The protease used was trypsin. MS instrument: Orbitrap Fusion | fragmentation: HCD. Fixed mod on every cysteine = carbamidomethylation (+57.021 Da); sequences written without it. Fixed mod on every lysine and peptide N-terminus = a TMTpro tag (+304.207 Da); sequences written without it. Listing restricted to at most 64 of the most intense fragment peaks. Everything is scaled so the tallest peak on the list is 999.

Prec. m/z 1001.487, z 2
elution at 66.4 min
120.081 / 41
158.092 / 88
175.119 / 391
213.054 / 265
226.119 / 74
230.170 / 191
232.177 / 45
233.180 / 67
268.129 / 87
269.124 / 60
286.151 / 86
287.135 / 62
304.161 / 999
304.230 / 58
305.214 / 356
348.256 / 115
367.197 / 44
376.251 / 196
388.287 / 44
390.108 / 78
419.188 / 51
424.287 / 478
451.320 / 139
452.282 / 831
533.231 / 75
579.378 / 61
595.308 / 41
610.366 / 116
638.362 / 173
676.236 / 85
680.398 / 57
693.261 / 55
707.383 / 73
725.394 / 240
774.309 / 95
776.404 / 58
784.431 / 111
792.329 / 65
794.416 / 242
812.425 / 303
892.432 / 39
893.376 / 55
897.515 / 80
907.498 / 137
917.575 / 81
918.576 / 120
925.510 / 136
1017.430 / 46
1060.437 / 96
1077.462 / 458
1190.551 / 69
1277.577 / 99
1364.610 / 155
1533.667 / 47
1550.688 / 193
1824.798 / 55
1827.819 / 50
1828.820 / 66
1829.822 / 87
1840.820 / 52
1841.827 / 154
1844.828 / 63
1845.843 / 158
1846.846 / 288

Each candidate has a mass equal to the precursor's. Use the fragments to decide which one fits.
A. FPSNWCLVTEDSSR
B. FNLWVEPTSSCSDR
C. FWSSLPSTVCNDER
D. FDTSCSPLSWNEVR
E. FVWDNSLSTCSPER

C. In terms of matched b and y ions, the counts are 4 for A, 4 for B, 17 for C, 4 for D and 5 for E.

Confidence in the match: 99%
Fragment assignments:
- 120.081: imm F
- 158.092: y1-NH3
- 175.119: y1
- 286.151: y2-H2O
- 287.135: y2-NH3
- 304.161: y2
- 305.214: intact tag
- 390.108: int(CND)
- 419.188: y3
- 424.287: a1
- 452.282: b1
- 533.231: y4
- 610.366: a2
- 638.362: b2
- 676.236: y5-NH3
- 693.261: y5
- 707.383: b3-H2O
- 725.394: b3
- 784.431: a4
- 792.329: y6
- 794.416: b4-H2O
- 812.425: b4
- 893.376: y7
- 897.515: a5
- 907.498: b5-H2O
- 925.510: b5
- 1060.437: y9-NH3
- 1077.462: y9
- 1190.551: y10
- 1277.577: y11
- 1364.610: y12
- 1533.667: y13-NH3
- 1550.688: y13